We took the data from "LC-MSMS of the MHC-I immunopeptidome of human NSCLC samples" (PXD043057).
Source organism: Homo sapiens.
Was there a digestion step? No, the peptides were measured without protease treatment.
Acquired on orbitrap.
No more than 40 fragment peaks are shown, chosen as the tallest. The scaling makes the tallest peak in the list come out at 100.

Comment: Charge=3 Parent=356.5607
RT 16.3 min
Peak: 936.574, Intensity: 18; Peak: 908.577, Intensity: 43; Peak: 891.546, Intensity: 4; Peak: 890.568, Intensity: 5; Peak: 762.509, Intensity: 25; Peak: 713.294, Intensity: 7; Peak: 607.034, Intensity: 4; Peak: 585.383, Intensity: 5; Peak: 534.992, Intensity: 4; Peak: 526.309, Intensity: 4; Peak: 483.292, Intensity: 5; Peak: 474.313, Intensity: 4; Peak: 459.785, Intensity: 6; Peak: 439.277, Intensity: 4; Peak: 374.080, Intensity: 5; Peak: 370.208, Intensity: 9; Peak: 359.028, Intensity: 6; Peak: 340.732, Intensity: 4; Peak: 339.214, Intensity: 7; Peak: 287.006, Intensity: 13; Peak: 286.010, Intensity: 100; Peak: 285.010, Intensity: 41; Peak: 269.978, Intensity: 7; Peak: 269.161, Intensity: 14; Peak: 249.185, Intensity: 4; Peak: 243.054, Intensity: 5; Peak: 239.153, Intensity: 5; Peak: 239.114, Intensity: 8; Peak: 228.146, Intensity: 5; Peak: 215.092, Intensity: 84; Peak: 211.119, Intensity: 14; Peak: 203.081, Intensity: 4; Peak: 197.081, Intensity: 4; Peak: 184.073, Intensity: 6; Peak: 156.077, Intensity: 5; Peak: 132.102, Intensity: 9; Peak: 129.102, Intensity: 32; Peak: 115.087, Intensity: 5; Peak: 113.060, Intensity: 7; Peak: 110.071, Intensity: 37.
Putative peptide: ARKTKITHL, probability 0.99
Molecular formula: C47H86N16O12
Mass error: -0.8 ppm
Bonds covered: 5 of 8
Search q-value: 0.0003
Protein: HMG box transcription factor BBX (BBX, Q8WY36)
Observed mass: 1066.660 Da
Residues whose order the peaks leave open: A1-R2, K3-K5
Fragment annotation:
Peak: 936.574, Intensity: 18 b8; Peak: 908.577, Intensity: 43 a8; Peak: 891.546, Intensity: 4 ?; Peak: 890.568, Intensity: 5 ?; Peak: 762.509, Intensity: 25 ?; Peak: 713.294, Intensity: 7 ?; Peak: 607.034, Intensity: 4 ?; Peak: 585.383, Intensity: 5 b5; Peak: 534.992, Intensity: 4 ?; Peak: 526.309, Intensity: 4 ?; Peak: 483.292, Intensity: 5 y4; Peak: 474.313, Intensity: 4 ?; Peak: 459.785, Intensity: 6 b8-H2O^2; Peak: 439.277, Intensity: 4 b4-H2O; Peak: 374.080, Intensity: 5 ?; Peak: 370.208, Intensity: 9 y3; Peak: 359.028, Intensity: 6 ?; Peak: 340.732, Intensity: 4 b6-H2O^2; Peak: 339.214, Intensity: 7 b3-NH3; Peak: 287.006, Intensity: 13 ?; Peak: 286.010, Intensity: 100 ?; Peak: 285.010, Intensity: 41 ?; Peak: 269.978, Intensity: 7 ?; Peak: 269.161, Intensity: 14 y2; Peak: 249.185, Intensity: 4 ?; Peak: 243.054, Intensity: 5 ?; Peak: 239.153, Intensity: 5 ?; Peak: 239.114, Intensity: 8 ?; Peak: 228.146, Intensity: 5 b2; Peak: 215.092, Intensity: 84 ?; Peak: 211.119, Intensity: 14 b2-NH3; Peak: 203.081, Intensity: 4 ?; Peak: 197.081, Intensity: 4 ?; Peak: 184.073, Intensity: 6 ?; Peak: 156.077, Intensity: 5 ?; Peak: 132.102, Intensity: 9 y1; Peak: 129.102, Intensity: 32 ?; Peak: 115.087, Intensity: 5 ?; Peak: 113.060, Intensity: 7 ?; Peak: 110.071, Intensity: 37 H immonium.